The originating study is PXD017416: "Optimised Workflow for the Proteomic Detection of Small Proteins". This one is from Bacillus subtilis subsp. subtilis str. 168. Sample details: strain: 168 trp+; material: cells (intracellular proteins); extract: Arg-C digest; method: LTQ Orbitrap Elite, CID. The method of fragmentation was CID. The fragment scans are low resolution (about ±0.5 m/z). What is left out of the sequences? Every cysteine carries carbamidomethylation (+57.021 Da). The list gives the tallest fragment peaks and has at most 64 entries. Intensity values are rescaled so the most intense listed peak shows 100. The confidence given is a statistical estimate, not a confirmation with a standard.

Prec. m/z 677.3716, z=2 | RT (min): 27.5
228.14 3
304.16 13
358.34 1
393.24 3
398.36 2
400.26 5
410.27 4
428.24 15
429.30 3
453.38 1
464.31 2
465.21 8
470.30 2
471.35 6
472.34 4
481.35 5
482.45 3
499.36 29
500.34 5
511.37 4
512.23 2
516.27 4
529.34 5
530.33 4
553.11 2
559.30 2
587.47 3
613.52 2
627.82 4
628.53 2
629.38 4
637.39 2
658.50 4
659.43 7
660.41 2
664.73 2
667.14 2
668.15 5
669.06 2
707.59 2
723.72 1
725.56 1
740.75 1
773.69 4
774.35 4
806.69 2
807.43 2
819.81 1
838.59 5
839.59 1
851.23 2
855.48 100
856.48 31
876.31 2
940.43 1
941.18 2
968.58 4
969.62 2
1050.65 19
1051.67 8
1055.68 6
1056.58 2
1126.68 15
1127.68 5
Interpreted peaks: y2 +ER 304.16 | y4 +PD 516.27 | y5 +L 629.38 | y7 +PE 855.48 | y7^2 428.24 | y8 +I 968.58 | y9 +S 1055.68 | y10 +A 1126.68 | b2 +VK 228.14 | b5 +ASI 499.36 | b8 +PEL 838.59 | b10 +PD 1050.65 | b5-H2O 481.35 | a5 471.35 | b5 iso1 500.34 | b8 iso1 839.59 | y7 iso1 856.48 | y8 iso1 969.62 | b10 iso1 1051.67 | y9 iso1 1056.58 | y10 iso1 1127.68
Best candidate: VKASIPELPDER
Conf.: firm
Modifications: none
Formula: C59H100N16O20
Mass error: -1.0 ppm
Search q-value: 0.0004
Protein match: Aspartyl/glutamyl-tRNA(Asn/Gln) amidotransferase subunit B (gatB, O30509)
Position in protein: 289-300
Protein's organism: Bacillus subtilis
Neutral mass: 1352.729 Da
Order taken from the database: V1-K2, P6-E7, P9-D10, E11-R12